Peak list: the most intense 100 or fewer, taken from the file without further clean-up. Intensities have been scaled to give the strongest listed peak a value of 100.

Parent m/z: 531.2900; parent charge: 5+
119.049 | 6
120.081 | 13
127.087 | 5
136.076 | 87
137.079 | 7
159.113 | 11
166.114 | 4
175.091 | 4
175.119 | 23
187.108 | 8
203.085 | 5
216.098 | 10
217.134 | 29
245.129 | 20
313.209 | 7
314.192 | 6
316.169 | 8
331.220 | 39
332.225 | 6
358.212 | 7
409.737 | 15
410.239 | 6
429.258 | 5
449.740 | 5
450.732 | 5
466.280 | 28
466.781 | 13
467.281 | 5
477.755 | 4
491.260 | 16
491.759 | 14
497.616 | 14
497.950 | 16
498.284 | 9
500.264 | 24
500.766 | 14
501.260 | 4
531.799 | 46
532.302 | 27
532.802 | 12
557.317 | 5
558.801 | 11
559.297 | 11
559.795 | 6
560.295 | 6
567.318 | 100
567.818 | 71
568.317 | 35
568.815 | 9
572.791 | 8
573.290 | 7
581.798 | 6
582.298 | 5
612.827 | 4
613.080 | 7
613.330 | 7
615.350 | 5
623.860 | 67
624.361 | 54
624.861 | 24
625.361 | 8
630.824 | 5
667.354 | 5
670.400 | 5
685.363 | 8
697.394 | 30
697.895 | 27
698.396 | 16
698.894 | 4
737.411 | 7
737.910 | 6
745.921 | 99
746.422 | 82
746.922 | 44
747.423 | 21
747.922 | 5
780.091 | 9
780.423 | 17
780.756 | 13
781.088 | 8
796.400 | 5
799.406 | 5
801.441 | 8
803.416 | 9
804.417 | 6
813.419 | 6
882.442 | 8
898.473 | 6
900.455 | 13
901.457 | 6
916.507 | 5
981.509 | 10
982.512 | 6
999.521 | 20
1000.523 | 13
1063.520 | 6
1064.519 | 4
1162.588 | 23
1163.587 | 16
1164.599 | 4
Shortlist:
1) VSQALRENTYPFLAMIMLKDRR 99%
Theoretical neutral mass: 2651.4040 Da
Precursor mass error: +3.6 ppm
Precursor neutral mass: 2651.414 Da
Labelled peaks: [(120.081, "Imm-F"), (136.076, "Imm-Y"), (137.079, "Imm-Y isotope"), (159.113, "a(2)"), (166.114, "y(2)²⁺"), (175.091, "int. AM-CO"), (175.119, "y(1)"), (187.108, "b(2)"), (203.085, "int. AM"), (216.098, "int. SQ"), (217.134, "int. PF-CO"), (245.129, "int. PF"), (313.209, "y(2)-H2O"), (314.192, "y(2)-NH3"), (316.169, "int. LAM"), (331.220, "y(2)"), (332.225, "y(2) isotope"), (358.212, "int. PFL"), (409.737, "y(6)²⁺"), (410.239, "y(6)²⁺ isotope"), (449.740, "b(8)²⁺"), (466.280, "y(7)²⁺"), (466.781, "y(7)²⁺ isotope"), (467.281, "y(7)²⁺ 2nd isotope"), (491.260, "b(9)-H2O²⁺"), (491.759, "b(9)-H2O²⁺ isotope"), (497.616, "y(12)³⁺"), (497.950, "y(12)³⁺ isotope"), (498.284, "y(12)³⁺ 2nd isotope"), (500.264, "b(9)²⁺"), (500.766, "b(9)²⁺ isotope"), (557.317, "y(4)-NH3"), (558.801, "y(9)-NH3²⁺"), (567.318, "y(9)²⁺"), (567.818, "y(9)²⁺ isotope"), (568.317, "y(9)²⁺ 2nd isotope"), (568.815, "y(9)²⁺ 3rd isotope"), (572.791, "b(10)-H2O²⁺"), (573.290, "b(10)-H2O²⁺ isotope"), (581.798, "b(10)²⁺"), (582.298, "b(10)²⁺ isotope"), (615.350, "y(10)-NH3²⁺"), (623.860, "y(10)²⁺"), (624.361, "y(10)²⁺ isotope"), (624.861, "y(10)²⁺ 2nd isotope"), (625.361, "y(10)²⁺ 3rd isotope"), (670.400, "y(5)-NH3"), (697.394, "y(11)²⁺"), (697.895, "y(11)²⁺ isotope"), (698.396, "y(11)²⁺ 2nd isotope"), (698.894, "y(11)²⁺ 3rd isotope"), (737.411, "y(12)-NH3²⁺"), (737.910, "y(12)-NH3²⁺ isotope"), (745.921, "y(12)²⁺"), (746.422, "y(12)²⁺ isotope"), (746.922, "y(12)²⁺ 2nd isotope"), (747.423, "y(12)²⁺ 3rd isotope"), (780.091, "y(19)³⁺"), (780.423, "y(19)³⁺ isotope"), (780.756, "y(19)³⁺ 2nd isotope"), (781.088, "y(19)³⁺ 3rd isotope"), (801.441, "y(6)-NH3"), (898.473, "b(8)"), (981.509, "b(9)-H2O"), (982.512, "b(9)-H2O isotope"), (999.521, "b(9)"), (1000.523, "b(9) isotope"), (1162.588, "b(10)"), (1163.587, "b(10) isotope"), (1164.599, "b(10) 2nd isotope")]

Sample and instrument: Derived from Homo sapiens. Cleavage enzyme: trypsin. Fragmented by HCD.